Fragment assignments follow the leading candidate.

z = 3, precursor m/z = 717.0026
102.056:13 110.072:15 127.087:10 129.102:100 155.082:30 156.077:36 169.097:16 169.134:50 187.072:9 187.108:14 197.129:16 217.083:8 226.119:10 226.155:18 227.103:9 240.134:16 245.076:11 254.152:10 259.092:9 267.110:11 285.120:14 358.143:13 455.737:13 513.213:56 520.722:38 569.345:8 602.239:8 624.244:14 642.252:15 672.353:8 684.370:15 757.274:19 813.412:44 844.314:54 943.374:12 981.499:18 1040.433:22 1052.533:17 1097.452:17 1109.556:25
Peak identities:
156.077,y1 +H
285.120,y2 +E
513.213,y4 +PM
642.252,y5 +E
757.274,y6 +D
844.314,y7 +S
943.374,y8 +V
1040.433,y9 +P
520.722,y9^2+
1097.452,y10 +G
569.345,b6
684.370,b7 +D
813.412,b8 +E
455.737,b9^2+ +P
981.499,b10 +A
1052.533,b11 +A
1109.556,b12 +G
267.110,y2-H2O
624.244,y5-H2O
127.087,GP-CO internal
155.082,GP internal
169.097,PA internal
169.134,PV-CO internal
187.072,AD internal
187.108,VS internal
197.129,PV internal
217.083,DE-CO internal
226.119,AGP internal
227.103,EP internal
240.134,PAA internal
245.076,DE internal
254.152,GPV internal
358.143,EPM internal
102.056,immonium E
110.072,immonium H
Peptide: KVAQAADEPAAGPVSDEPMEH
Confidence: very high, 99%
Molecular formula: C90H141N25O34S | Monoisotopic mass: 2147.9793 Da | Explained intensity: 83% | From protein: Proteasome subunit alpha (Q2KKW7) | Protein positions: 42-62 | Precursor neutral mass: 2147.986 Da | Order taken from the database: K1-A6, P18-M19

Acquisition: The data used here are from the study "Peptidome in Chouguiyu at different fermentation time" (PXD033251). Taxonomy: Siniperca chuatsi. Sample details: material: fermented fish (Chouguiyu); treatment: spontaneous fermentation; time: 8 days fermentation; extract: peptide extract (0.01 M HCl, ethanol deproteinised). Peptides analyzed as is, no protease digest. Acquired on Q Exactive HF with HCD.